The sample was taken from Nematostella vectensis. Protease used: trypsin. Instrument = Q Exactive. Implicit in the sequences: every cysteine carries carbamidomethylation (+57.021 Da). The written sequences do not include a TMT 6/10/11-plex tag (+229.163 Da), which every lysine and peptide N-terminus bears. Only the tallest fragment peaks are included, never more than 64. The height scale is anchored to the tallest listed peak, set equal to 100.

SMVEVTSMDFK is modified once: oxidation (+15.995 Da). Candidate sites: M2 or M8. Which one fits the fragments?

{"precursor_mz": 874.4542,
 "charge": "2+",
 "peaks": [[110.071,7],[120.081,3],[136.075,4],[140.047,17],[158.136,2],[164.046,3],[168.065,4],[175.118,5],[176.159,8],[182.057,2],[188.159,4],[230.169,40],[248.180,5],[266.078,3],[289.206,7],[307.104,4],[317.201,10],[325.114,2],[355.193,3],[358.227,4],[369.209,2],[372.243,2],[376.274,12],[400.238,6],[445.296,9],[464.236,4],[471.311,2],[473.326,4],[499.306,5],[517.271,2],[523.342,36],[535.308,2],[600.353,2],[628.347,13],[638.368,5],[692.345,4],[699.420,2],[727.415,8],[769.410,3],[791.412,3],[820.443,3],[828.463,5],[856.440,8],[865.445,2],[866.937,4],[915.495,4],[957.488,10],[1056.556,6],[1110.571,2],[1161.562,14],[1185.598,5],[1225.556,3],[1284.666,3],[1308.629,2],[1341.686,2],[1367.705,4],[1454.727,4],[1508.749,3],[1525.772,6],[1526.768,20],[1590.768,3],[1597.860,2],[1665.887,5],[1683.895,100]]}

The position is M2, as in SM(ox)VEVTSMDFK. y5 at 856.440, y6 at 957.488 and y7 at 1056.556: consistent with M2, not with M8.

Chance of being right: 0.99
Explained peaks:
m/z 376.274: y1 +K
m/z 523.342: y2 +F
m/z 638.368: y3 +D
m/z 769.410: y4 +M
m/z 856.440: y5 +S
m/z 957.488: y6 +T
m/z 1056.556: y7 +V
m/z 1185.598: y8 +E
m/z 1284.666: y9 +V
m/z 317.201: b1 +S
m/z 464.236: b2 +M(ox)
m/z 692.345: b4 +VE
m/z 791.412: b5 +V
m/z 1225.556: b9
m/z 1367.705: y10-CH4SO
m/z 400.238: b2-CH4SO
m/z 499.306: b3-CH4SO
m/z 628.347: b4-CH4SO
m/z 727.415: b5-CH4SO
m/z 828.463: b6-CH4SO
m/z 915.495: b7-CH4SO
m/z 1161.562: b9-CH4SO
m/z 1308.629: b10-CH4SO
m/z 289.206: a1
m/z 535.308: a3
m/z 865.445: prec-H2O++
m/z 120.081: imm. F
m/z 230.169: cleaved tag